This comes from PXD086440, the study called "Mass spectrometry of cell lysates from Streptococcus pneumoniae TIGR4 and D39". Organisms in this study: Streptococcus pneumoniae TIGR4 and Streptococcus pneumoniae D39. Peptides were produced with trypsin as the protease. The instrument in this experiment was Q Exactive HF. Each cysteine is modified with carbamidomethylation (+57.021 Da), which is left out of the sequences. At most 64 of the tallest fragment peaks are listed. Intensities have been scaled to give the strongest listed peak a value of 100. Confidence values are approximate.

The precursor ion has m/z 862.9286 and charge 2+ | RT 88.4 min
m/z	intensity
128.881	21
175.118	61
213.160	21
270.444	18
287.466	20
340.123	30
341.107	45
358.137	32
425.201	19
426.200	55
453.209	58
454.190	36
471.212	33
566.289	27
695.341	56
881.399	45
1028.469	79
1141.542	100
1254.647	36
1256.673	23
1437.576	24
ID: QNDLIIFADEIYDR
P(correct): 99%
Competing matches: none found
Mods: none; Molecular formula: C77H117N19O26; Precursor mass error: +0.5 ppm; Intensity explained: 76%; Backbone bonds with an ion: 9 of 13; Neutral mass: 1723.843 Da; Order not fixed by the main ion series: Q1-D3, A8-D9, Y12-D13
Interpreted peaks: 1141.54 = y9, 1028.47 = y8, 175.12 = y1, 453.21 = y3, 695.34 = y5, 881.40 = y7, 341.11 = b3-NH3, 454.19 = b4-NH3, 1254.65 = y10, 471.21 = b4, 358.14 = b3, 340.12 = b3-H2O, 566.29 = y4